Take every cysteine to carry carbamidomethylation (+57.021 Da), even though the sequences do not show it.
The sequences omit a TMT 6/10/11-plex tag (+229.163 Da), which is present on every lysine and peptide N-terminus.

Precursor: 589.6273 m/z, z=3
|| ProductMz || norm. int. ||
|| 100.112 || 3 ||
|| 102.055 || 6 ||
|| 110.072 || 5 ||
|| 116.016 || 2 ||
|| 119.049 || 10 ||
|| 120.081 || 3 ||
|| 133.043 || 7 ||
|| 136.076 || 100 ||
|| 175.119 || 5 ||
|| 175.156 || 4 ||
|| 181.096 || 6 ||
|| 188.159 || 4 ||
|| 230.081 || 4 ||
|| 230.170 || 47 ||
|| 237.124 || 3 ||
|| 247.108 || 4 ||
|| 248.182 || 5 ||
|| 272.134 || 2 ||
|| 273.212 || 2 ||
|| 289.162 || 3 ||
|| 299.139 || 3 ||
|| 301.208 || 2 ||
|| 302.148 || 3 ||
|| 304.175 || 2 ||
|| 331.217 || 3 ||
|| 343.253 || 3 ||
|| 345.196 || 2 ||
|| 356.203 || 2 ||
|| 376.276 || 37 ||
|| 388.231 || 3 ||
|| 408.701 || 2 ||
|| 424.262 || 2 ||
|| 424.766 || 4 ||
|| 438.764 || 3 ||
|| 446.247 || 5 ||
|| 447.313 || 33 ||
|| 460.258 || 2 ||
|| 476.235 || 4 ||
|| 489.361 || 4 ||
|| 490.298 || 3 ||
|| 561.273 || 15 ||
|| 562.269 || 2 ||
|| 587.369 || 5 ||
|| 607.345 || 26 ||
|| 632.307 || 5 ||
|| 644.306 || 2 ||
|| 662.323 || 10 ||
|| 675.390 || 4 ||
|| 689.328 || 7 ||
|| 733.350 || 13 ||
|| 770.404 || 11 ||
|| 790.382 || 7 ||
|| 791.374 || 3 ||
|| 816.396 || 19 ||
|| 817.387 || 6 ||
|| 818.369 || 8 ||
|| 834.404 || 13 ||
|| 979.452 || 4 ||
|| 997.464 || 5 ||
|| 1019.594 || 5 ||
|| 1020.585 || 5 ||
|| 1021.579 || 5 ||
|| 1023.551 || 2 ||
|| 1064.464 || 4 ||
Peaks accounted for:
y1: 376.276
y2: 447.313
y3: 607.345
y3++: 304.175
y4: 770.404
b1: 331.217
b2: 460.258
b5: 733.350
b6: 834.404
b7: 997.464
b6-H2O: 816.396
b7-H2O: 979.452
imm. E: 102.055
imm. C(cam): 133.043
imm. Y: 136.076
cleaved tag: 230.170
Top candidate: TEDTGTYYCAK
ID confidence: near certain
PTMs: only the fixed ones
Calculated mass: 1765.8598 Da
Share of listed intensity explained: 61%
Bond coverage: 8 of 10
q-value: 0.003
Taxon: Felis catus

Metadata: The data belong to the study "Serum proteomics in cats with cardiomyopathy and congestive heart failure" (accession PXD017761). Source organism: Felis catus. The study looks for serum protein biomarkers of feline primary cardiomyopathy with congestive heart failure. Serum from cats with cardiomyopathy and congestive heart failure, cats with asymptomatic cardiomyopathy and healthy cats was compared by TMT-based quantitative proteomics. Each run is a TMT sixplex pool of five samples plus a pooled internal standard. Recorded for this sample: material: serum. Protease for the digest: trypsin. The mass spectrometer used for acquisition was Q Exactive.